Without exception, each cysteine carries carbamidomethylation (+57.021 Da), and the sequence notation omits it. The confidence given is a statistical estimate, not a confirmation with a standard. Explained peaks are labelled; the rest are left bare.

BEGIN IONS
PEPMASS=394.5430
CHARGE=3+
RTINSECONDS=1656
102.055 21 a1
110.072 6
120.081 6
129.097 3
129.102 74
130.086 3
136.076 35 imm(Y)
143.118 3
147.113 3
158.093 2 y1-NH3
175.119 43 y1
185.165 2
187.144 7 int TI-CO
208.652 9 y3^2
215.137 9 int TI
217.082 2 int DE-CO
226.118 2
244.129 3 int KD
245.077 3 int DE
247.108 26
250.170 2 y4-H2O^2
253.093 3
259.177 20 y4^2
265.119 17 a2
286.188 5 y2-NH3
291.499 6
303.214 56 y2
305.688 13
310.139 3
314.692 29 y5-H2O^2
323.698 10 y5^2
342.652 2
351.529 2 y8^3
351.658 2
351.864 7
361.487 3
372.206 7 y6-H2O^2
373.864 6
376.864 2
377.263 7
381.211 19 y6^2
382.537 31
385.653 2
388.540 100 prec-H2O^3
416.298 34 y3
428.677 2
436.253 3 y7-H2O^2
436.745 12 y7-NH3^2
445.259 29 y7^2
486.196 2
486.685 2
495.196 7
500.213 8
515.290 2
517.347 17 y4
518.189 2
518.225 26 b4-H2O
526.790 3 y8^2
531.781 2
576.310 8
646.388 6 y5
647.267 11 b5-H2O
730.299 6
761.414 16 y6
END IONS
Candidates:
* EYKDETIKR, 0.99
Formula: C51H84N14O18; Intensity explained: 68%; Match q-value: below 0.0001; Protein match: Helicase-like transcription factor (Hltf, Q6PCN7); Residues: 331-339; Measured neutral mass: 1180.607 Da; Residues whose order the peaks leave open: none

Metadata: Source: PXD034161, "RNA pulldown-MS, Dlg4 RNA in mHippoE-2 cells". Sample source (organism): Mus musculus. The sample: strain: mHippoE-2; material: hippocampal cell line lysate; extract: RNA pulldown, streptavidin-agarose, biotin elution. Protein digestion was performed with trypsin. The instrument in this experiment was Q Exactive HF.